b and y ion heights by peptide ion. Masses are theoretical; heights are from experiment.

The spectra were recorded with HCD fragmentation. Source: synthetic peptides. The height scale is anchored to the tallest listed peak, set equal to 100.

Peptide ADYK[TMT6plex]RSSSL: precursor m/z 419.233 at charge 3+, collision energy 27
m_z:132.102; height:19; assignment:y1
m_z:187.071; height:8; assignment:b2
m_z:219.134; height:9; assignment:y2
m_z:354.200; height:1; assignment:b4^2+
m_z:432.250; height:5; assignment:b5^2+
m_z:453.782; height:16; assignment:y6^2+
m_z:475.766; height:5; assignment:b6^2+
m_z:519.282; height:25; assignment:b7^2+
m_z:535.314; height:93; assignment:y7^2+
m_z:549.299; height:30; assignment:y5
m_z:562.799; height:100; assignment:b8^2+
m_z:592.827; height:68; assignment:y8^2+

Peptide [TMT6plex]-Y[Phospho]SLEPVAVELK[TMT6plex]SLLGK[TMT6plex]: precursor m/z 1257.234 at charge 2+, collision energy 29
m_z:376.276; height:19; assignment:y1
m_z:433.297; height:41; assignment:y2
m_z:473.200; height:12; assignment:b1
m_z:546.381; height:18; assignment:y3
m_z:560.232; height:6; assignment:b2
m_z:659.465; height:7; assignment:y4
m_z:673.316; height:15; assignment:b3
m_z:746.497; height:20; assignment:y5
m_z:802.359; height:100; assignment:b4
m_z:856.558; height:31; assignment:y12^2+
m_z:899.411; height:3; assignment:b5
m_z:921.079; height:5; assignment:y13^2+
m_z:984.547; height:3; assignment:b13^2+
m_z:998.480; height:21; assignment:b6
m_z:1021.137; height:8; assignment:y15^2+
m_z:1041.089; height:21; assignment:b14^2+
m_z:1069.517; height:13; assignment:b7
m_z:1103.755; height:8; assignment:y6
m_z:1168.585; height:14; assignment:b8
m_z:1216.839; height:12; assignment:y7
m_z:1297.628; height:9; assignment:b9
m_z:1345.882; height:11; assignment:y8
m_z:1410.712; height:4; assignment:b10
m_z:1444.950; height:4; assignment:y9
m_z:1515.987; height:7; assignment:y10
m_z:1712.109; height:15; assignment:y12

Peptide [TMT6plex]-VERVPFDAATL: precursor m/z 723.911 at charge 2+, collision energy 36
m_z:132.102; height:5; assignment:y1
m_z:233.150; height:18; assignment:y2
m_z:329.239; height:5; assignment:b1
m_z:405.755; height:1; assignment:b5^2+
m_z:458.281; height:5; assignment:b2
m_z:479.290; height:4; assignment:b6^2+
m_z:536.803; height:100; assignment:b7^2+
m_z:572.322; height:21; assignment:b8^2+
m_z:607.840; height:25; assignment:b9^2+
m_z:614.382; height:7; assignment:b3
m_z:658.364; height:12; assignment:b10^2+
m_z:713.451; height:3; assignment:b4
m_z:734.372; height:2; assignment:y7
m_z:957.572; height:1; assignment:b6
m_z:989.541; height:2; assignment:y9
m_z:1072.599; height:9; assignment:b7
m_z:1118.584; height:2; assignment:y10
m_z:1143.636; height:4; assignment:b8
m_z:1214.673; height:4; assignment:b9

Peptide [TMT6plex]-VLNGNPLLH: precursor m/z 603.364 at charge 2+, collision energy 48
m_z:156.077; height:95; assignment:y1
m_z:269.161; height:8; assignment:y2
m_z:329.239; height:43; assignment:b1
m_z:442.323; height:30; assignment:b2
m_z:556.366; height:32; assignment:b3
m_z:613.387; height:56; assignment:b4
m_z:727.430; height:100; assignment:b5
m_z:824.483; height:7; assignment:b6
m_z:937.567; height:1; assignment:b7

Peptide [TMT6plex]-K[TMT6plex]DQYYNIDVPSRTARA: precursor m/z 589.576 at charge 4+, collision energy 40
m_z:294.218; height:3; assignment:b1^2+
m_z:317.193; height:2; assignment:y3
m_z:351.731; height:48; assignment:b2^2+
m_z:379.717; height:10; assignment:y7^2+
m_z:415.760; height:16; assignment:b3^2+
m_z:418.241; height:6; assignment:y4
m_z:429.251; height:100; assignment:y8^2+
m_z:486.765; height:2; assignment:y9^2+
m_z:497.292; height:23; assignment:b4^2+
m_z:578.824; height:17; assignment:b5^2+
m_z:600.328; height:3; assignment:y11^2+
m_z:635.845; height:33; assignment:b6^2+
m_z:681.860; height:3; assignment:y12^2+
m_z:692.387; height:5; assignment:b7^2+
m_z:702.455; height:3; assignment:b2
m_z:704.049; height:2; assignment:b14^3+
m_z:749.901; height:44; assignment:b8^2+
m_z:758.427; height:3; assignment:y7
m_z:763.392; height:2; assignment:y13^2+
m_z:827.421; height:5; assignment:y14^2+
m_z:830.514; height:1; assignment:b3
m_z:857.495; height:3; assignment:y8
m_z:884.934; height:1; assignment:y15^2+
m_z:993.577; height:1; assignment:b4

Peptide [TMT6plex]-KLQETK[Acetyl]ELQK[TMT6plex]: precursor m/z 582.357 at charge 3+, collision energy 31
m_z:252.671; height:3; assignment:y2^2+
m_z:300.208; height:4; assignment:b3^2+
m_z:309.213; height:4; assignment:y3^2+
m_z:376.276; height:90; assignment:y1
m_z:415.253; height:2; assignment:b5^2+
m_z:458.787; height:3; assignment:y5^2+
m_z:471.349; height:40; assignment:b2
m_z:500.305; height:11; assignment:b6^2+
m_z:504.334; height:100; assignment:y2
m_z:509.311; height:4; assignment:y6^2+
m_z:564.827; height:14; assignment:b7^2+
m_z:599.408; height:28; assignment:b3
m_z:617.418; height:65; assignment:y3
m_z:728.450; height:30; assignment:b4
m_z:746.461; height:55; assignment:y4
m_z:829.498; height:26; assignment:b5
m_z:916.567; height:11; assignment:y5
m_z:999.604; height:5; assignment:b6
m_z:1017.614; height:3; assignment:y6
m_z:1128.646; height:8; assignment:b7

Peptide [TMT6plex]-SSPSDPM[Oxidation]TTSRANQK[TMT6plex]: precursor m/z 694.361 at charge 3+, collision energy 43
m_z:317.202; height:20; assignment:b1
m_z:404.234; height:26; assignment:b2
m_z:423.261; height:5; assignment:y5^2+
m_z:466.777; height:9; assignment:y6^2+
m_z:501.287; height:1; assignment:b3
m_z:504.334; height:6; assignment:y2
m_z:517.301; height:20; assignment:y7^2+
m_z:567.825; height:6; assignment:y8^2+
m_z:588.319; height:7; assignment:b4
m_z:618.377; height:9; assignment:y3
m_z:641.343; height:1; assignment:y9^2+
m_z:689.414; height:13; assignment:y4
m_z:689.869; height:8; assignment:y10^2+
m_z:703.346; height:100; assignment:b5